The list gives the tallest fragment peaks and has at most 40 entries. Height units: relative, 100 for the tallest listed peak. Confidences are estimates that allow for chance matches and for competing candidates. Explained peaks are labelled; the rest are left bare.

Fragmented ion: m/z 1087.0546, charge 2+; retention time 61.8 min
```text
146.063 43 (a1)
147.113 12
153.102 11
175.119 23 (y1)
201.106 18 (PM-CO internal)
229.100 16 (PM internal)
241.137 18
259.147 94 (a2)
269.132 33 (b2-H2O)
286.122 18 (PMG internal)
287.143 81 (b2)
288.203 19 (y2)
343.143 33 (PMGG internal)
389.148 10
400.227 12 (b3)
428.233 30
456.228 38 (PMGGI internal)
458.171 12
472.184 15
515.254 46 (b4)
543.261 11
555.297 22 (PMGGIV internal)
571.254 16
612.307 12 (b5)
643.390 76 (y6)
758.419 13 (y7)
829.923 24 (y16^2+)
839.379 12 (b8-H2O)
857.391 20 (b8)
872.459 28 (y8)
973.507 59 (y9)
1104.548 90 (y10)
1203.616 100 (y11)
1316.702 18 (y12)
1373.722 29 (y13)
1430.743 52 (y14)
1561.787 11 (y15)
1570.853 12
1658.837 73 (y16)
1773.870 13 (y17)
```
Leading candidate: [+42.0106]-MLLDPMGGIVMTNDGNAILR 0.65

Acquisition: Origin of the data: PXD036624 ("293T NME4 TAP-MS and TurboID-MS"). The sample was sourced from Homo sapiens. Experimental condition: strain: HEK293T; material: cells; treatment: bait: NME4. Digestion was done with trypsin. Acquired on Q Exactive HF with HCD.